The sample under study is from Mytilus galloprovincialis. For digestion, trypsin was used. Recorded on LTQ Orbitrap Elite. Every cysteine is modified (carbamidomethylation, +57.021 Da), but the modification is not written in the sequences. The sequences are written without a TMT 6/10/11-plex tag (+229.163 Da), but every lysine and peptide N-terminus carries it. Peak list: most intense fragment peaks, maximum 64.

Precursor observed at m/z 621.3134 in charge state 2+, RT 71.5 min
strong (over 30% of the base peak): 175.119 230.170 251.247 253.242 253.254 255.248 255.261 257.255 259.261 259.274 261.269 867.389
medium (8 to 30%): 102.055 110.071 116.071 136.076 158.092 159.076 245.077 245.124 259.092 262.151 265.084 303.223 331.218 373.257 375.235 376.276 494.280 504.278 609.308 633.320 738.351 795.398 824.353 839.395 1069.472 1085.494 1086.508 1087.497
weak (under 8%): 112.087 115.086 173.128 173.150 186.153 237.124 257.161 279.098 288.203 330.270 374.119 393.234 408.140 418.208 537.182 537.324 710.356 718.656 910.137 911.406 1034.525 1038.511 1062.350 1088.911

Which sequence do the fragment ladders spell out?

The 2+ precursor ion, m/z 621.3134, has neutral mass 1240.612 Da.

y ladder from the C-terminus, baseline water + proton = 19.018:
y1 175.119: +156.101 = R
y2 262.151: +87.032 = S
y3 375.235: +113.084 = L/I
y4 504.278: +129.043 = E
y5 633.320: +129.042 = E
y7 911.406: +278.086 = a gap consistent with D + Y, or M + M(+15.99)
Last y ion to whole peptide (MH+): 330.21 = T with the terminal +229.16

b ladder as read from the N-terminus, with a proton (1.007) as the base:
b1 331.218: +330.211 = T with the terminal +229.16
b2 494.280: +163.062 = Y
b3 609.308: +115.028 = D
b4 738.351: +129.043 = E
b5 867.389: +129.038 = E
MH+ less water exceeds the last b ion by 356.22, corresponding to a stretch that the mass alone does not identify

Sequence matched: TYDEEISR (theoretical mass 1240.614 Da). The mass differences alone cannot distinguish L from I.

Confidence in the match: 0.99
Fragment matches: [(102.055, "imm E"), (112.087, "imm R-NH3"), (136.076, "imm Y"), (158.092, "y1-NH3"), (175.119, "y1"), (230.170, "cleaved tag"), (245.124, "y2-NH3"), (262.151, "y2"), (303.223, "a1"), (331.218, "b1"), (374.119, "DEE internal"), (375.235, "y3"), (408.140, "YDE internal"), (494.280, "b2"), (504.278, "y4"), (537.182, "YDEE internal"), (609.308, "b3"), (633.320, "y5"), (710.356, "a4"), (738.351, "b4"), (839.395, "a5"), (867.389, "b5"), (911.406, "y7")]